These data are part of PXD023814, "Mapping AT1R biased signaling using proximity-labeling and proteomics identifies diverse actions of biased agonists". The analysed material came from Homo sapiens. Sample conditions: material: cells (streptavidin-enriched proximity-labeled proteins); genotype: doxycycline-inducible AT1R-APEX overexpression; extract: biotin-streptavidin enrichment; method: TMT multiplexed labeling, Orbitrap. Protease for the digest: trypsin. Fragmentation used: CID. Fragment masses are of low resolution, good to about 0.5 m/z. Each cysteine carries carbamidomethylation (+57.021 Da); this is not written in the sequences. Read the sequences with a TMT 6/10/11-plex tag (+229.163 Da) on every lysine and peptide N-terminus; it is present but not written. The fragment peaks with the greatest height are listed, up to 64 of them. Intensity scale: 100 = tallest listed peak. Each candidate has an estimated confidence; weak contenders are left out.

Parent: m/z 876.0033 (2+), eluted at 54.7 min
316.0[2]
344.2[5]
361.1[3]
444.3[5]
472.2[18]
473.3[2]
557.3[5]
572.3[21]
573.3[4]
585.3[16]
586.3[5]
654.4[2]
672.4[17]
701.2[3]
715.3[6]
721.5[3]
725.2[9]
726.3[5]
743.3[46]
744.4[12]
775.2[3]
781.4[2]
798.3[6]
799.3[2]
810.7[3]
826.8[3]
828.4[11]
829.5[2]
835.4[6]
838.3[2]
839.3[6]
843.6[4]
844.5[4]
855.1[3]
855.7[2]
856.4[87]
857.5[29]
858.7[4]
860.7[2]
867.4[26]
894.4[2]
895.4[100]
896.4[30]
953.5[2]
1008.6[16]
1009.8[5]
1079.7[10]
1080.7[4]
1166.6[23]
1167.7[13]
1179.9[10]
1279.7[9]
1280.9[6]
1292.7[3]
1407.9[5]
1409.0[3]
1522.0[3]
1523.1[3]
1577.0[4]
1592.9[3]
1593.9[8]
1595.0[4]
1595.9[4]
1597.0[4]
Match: NQLSALPPELGNLR
Match confidence: 0.99
Lower-ranked matches: none
Elemental formula: C74[13C]4H132N21[15N]O23 | Bond coverage: 10 of 13 | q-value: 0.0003 | From protein: Protein scribble homolog (SCRIB, Q14160) | Residues: 207-220 | Observed mass: 1749.992 Da | Residues whose order the peaks leave open: P8-E9, G11-L13
Annotation:
| m/z | ion |
|---|---|
| 344.2 | b1 |
| 444.3 | a2 |
| 472.2 | b2 |
| 473.3 | b2+i |
| 557.3 | a3 |
| 572.3 | y5 |
| 573.3 | y5+i |
| 585.3 | b3 |
| 586.3 | b3+i |
| 654.4 | b4-H2O |
| 672.4 | b4 |
| 743.3 | b5 |
| 744.4 | b5+i |
| 781.4 | y7-NH3 |
| 828.4 | a6 |
| 839.3 | b6-NH3 |
| 856.4 | b6 |
| 857.5 | b6+i |
| 895.4 | y8 |
| 896.4 | y8+i |
| 953.5 | b7 |
| 1008.6 | y9 |
| 1009.8 | y9+i |
| 1079.7 | y10 |
| 1080.7 | y10+i |
| 1166.6 | y11 |
| 1167.7 | y11+i |
| 1279.7 | y12 |
| 1280.9 | y12+i |
| 1292.7 | b10 |
| 1577.0 | b13 |